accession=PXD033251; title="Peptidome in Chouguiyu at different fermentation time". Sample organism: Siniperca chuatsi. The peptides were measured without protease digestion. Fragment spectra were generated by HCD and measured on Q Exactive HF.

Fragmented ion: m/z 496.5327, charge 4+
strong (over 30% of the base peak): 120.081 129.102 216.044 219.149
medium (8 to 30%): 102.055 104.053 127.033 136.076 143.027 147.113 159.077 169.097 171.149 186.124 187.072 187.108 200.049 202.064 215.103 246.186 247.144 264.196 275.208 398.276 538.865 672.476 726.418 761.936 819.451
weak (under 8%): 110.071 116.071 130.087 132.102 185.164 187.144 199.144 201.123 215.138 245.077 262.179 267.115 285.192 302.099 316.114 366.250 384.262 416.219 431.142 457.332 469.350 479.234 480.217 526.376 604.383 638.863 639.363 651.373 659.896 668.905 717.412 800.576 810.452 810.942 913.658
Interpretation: FVVDADEMYLKGKLVKK (confidence 99%)
Molecular formula: C92H151N21O25S; Bond coverage: 12 of 16; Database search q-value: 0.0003
Annotated peaks:
147.113,y1
275.208,y2
672.476,y6
800.576,y7
913.658,y8
457.332,y8^2
538.865,y9^2
604.383,y10^2
668.905,y11^2
726.418,y12^2
761.936,y13^2
819.451,y14^2
247.144,b2
129.102,y1-H2O
130.087,y1-NH3
469.350,y4-H2O
659.896,y11-H2O^2
717.412,y12-H2O^2
810.452,y14-H2O^2
810.942,y14-NH3^2
219.149,a2
159.077,internal-DA-CO
171.149,internal-VV-CO
186.124,internal-KG
187.072,internal-DA
187.108,internal-VD-CO
199.144,internal-VV
215.103,internal-VD
245.077,internal-DE
302.099,internal-DAD
316.114,internal-ADE
398.276,internal-GKLV
431.142,internal-DADE
102.055,imm(E)
104.053,imm(M)
120.081,imm(F)
136.076,imm(Y)